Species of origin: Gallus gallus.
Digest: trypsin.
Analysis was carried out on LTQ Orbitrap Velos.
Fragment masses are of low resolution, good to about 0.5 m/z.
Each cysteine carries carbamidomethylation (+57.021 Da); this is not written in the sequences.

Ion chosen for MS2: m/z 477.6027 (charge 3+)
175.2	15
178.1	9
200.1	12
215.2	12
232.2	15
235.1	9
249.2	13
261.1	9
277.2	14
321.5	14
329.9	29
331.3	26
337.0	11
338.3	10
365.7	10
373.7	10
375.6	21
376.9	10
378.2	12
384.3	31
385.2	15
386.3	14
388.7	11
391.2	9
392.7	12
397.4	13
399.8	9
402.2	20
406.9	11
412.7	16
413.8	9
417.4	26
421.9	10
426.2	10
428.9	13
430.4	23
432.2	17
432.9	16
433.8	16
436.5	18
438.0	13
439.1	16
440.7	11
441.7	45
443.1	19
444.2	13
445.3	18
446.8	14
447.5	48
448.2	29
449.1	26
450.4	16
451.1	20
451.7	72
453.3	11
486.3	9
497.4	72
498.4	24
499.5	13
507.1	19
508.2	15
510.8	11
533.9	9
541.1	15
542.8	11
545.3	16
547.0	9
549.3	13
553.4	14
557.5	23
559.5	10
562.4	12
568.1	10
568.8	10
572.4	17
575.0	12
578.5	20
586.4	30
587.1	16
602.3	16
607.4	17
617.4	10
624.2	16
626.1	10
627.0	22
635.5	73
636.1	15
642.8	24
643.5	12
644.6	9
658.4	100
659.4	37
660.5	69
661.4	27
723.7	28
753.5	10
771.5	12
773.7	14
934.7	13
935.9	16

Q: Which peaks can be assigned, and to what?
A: y5 (658.4) | y5^2+ (329.9) | y6 (771.5) | b3 (384.3) | b4 (497.4) | b5 (660.5) | b7^2+ (438.0) | b9^2+ (586.4) | b4 isotope (498.4) | y5 isotope (659.4) | b5 isotope (661.4)

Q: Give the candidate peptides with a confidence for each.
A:
1. RNLIYITCHLK, very strong, 99%